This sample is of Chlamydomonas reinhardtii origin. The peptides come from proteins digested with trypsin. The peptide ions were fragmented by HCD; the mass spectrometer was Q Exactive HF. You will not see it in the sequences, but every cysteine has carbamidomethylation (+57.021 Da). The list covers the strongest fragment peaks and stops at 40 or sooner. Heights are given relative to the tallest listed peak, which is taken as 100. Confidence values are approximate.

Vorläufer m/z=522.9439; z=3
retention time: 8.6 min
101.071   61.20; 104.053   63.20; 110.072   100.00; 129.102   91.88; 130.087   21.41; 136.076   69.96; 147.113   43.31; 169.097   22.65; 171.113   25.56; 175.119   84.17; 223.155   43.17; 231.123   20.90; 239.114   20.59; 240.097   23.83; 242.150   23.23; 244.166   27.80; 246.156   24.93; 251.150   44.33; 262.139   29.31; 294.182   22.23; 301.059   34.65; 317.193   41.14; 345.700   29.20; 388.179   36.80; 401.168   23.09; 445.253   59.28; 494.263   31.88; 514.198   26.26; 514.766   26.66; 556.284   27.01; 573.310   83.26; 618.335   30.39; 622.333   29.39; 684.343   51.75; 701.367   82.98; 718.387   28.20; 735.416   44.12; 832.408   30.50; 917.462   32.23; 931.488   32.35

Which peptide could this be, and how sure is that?
KHVEQLMQQQAAR (0.99)

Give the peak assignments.
imm. Q = 101.071 | imm. M = 104.053 | imm. H = 110.072 | y(1) = 175.119 | internal QL = 242.150 | y(2) = 246.156 | y(3) = 317.193 | y(4) = 445.253 | y(5)-17 = 556.284 | y(5) = 573.310 | b(5) = 622.333 | y(6)-17 = 684.343 | y(6) = 701.367 | b(6)-17 = 718.387 | b(6) = 735.416 | y(7) = 832.408

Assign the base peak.
m/z 110.072 = imm. H; the immonium ion of histidine.